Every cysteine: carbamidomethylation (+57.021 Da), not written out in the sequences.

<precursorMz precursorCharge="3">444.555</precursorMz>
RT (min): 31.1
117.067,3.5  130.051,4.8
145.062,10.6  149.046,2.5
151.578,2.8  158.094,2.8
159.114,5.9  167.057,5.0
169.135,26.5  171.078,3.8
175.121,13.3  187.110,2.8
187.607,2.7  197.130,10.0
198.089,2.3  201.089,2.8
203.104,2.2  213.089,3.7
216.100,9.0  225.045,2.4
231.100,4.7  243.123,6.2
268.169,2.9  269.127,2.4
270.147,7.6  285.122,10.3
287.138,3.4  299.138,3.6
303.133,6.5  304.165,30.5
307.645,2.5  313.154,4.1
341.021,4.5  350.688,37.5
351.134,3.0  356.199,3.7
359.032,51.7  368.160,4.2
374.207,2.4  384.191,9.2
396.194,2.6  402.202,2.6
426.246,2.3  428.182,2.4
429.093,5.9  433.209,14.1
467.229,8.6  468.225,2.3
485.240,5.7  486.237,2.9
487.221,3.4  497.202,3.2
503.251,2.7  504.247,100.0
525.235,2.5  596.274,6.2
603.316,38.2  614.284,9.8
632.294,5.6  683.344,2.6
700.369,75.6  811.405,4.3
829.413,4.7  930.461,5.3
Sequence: SGASVTEPVAEER
Certainty: confident
Mods: none; Calculated monoisotopic mass: 1330.6365 Da; Intensity explained: 76%; Protein match: Tumor necrosis factor receptor superfamily member 8 (TNFRSF8, P28908); Residues: 449-461; Organism: Homo sapiens
Peak assignments: y4 504.247, y6 700.369, y5 603.316, y6^2+ 350.688, y2 304.165, internal PV-28 169.135, y3 433.209, y1 175.121, b2 145.062, b4-18 285.122, internal PV 197.130, b7-18 614.284, b5-18 384.191, b3 216.100, b4 303.133, internal SV-28 159.114, b6-18 485.240, b7 632.294, y8 930.461, y7 829.413, internal TE 231.100, y7-18 811.405, internal TE-18 213.089, a2 117.067, y2-17 287.138, y4-17 487.221, y4-18 486.237, internal PVA 268.169, internal AE 201.089, internal SV 187.110, y1-17 158.094, b6 503.251, y6-17 683.344, b5 402.202, a5 374.207, b3-18 198.089, internal TE-28 203.104

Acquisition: The sample material stems from Homo sapiens. Proteolysis: trypsin. Method used for fragmentation: HCD.